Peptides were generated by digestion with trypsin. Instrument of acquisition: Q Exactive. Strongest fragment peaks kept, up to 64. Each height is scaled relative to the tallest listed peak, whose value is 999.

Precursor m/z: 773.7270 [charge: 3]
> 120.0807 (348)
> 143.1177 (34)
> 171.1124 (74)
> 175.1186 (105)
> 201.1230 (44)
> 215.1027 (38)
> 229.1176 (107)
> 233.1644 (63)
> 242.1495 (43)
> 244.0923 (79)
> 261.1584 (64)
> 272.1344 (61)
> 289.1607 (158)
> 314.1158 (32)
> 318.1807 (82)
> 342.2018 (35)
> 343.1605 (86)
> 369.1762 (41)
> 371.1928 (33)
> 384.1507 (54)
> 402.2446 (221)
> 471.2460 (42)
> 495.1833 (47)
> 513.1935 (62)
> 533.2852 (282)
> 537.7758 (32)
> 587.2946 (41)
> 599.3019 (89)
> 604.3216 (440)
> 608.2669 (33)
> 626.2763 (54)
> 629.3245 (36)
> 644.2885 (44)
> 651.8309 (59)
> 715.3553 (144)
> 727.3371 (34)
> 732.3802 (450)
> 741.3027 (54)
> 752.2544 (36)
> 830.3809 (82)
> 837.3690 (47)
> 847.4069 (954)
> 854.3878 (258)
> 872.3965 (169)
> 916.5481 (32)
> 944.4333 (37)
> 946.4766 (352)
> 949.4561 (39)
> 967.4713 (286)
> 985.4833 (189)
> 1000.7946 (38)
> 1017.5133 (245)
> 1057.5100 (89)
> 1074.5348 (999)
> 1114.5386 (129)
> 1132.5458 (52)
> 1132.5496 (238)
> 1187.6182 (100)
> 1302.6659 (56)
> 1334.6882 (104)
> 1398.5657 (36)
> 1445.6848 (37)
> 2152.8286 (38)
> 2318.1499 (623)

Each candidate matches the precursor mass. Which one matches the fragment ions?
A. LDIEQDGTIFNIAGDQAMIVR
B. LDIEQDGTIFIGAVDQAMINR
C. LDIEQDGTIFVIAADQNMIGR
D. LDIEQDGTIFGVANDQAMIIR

Option B.

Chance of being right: 0.99
Fragment matches: 1074.5348 y(10), 847.4069 y(7), 732.3802 y(6), 604.3216 y(5), 946.4766 y(8), 120.0807 F immonium, 967.4713 b(9)-H2O, 533.2852 y(4), 854.3878 b(8)-H2O, 1017.5133 y(9), 1132.5496 b(10), 402.2446 y(3), 985.4833 b(9), 872.3965 b(8), 289.1607 y(2), 715.3553 y(6)-NH3, 1114.5386 b(10)-H2O, 229.1176 b(2), 175.1186 y(1), 1334.6882 y(12), 1187.6182 y(11), 599.3019 b(5), 1057.5100 y(10)-NH3, 343.1605 internal VDQ, 830.3809 y(7)-NH3, 318.1807 internal FIG, 244.0923 internal QD, 171.1124 internal IG, 261.1584 internal IF, 233.1644 internal IF-CO, 272.1344 y(2)-NH3, 1302.6659 b(12), 201.1230 a(2), 242.1495 internal IGA, 471.2460 b(4), 587.2946 y(5)-NH3, 215.1027 internal VD, 342.2018 b(3), 143.1177 internal IG-CO, 371.1928 internal IEQ, 537.7758 y(10)++